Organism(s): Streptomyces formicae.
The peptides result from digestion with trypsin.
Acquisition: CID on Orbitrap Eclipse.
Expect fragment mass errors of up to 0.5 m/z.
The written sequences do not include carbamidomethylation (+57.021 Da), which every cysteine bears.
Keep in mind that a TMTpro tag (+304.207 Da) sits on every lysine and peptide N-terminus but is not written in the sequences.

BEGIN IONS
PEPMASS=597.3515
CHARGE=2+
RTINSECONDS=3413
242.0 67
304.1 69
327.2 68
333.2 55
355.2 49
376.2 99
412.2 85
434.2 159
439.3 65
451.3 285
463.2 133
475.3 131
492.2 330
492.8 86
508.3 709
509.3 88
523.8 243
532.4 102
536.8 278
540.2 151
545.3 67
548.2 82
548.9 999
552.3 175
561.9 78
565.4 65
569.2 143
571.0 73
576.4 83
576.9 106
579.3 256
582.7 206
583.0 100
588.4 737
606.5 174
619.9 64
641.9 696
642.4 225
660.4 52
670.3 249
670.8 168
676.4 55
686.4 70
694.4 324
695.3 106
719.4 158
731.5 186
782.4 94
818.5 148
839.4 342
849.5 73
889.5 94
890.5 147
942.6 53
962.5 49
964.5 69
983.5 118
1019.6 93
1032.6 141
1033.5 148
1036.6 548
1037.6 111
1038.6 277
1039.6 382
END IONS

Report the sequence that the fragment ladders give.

Given a precursor m/z of 597.3515 and a charge of 2+, the neutral mass equals 1192.688 Da.

y series (read from the C-terminus; start 19.018, water plus a proton):
y? 508.3: +489.3 = a gap that could be G + K(+304.21)
y? 565.4: +57.1 = G
y? 719.4: +154.0 = a gap that could be G + P
y? 818.5: +99.1 = V
Final y -> MH+: 375.2 = A with the terminal +304.21

b series, read from the N-terminus, starting from a proton (1.007):
b1 376.2: +375.2 = A with the terminal +304.21
b2 475.3: +99.1 = V
b3 532.4: +57.1 = G
b5 686.4: +154.0 = a gap that could be G + P
b6 849.5: +163.1 = Y
b7 962.5: +113.0 = L/I
b8 1019.6: +57.1 = G
Going from the last b ion to the whole peptide (MH+ minus water): 156.1 = R

Joining the ladders at b 532.4 and y 565.4: 96.9 = P

This spectrum was matched to AVGPGYLGR, which has a computed mass of 1192.689 Da. The ladders do not distinguish L from I.

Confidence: 99%
Fragment annotation: 327.2 y3-H2O | 376.2 b1 | 475.3 b2 | 508.3 y4 | 509.3 y4 iso1 | 532.4 b3 | 548.2 y5-NH3 | 565.4 y5 | 588.4 prec-H2O^2 | 686.4 b5 | 719.4 y7 | 818.5 y8 | 849.5 b6 | 962.5 b7 | 1019.6 b8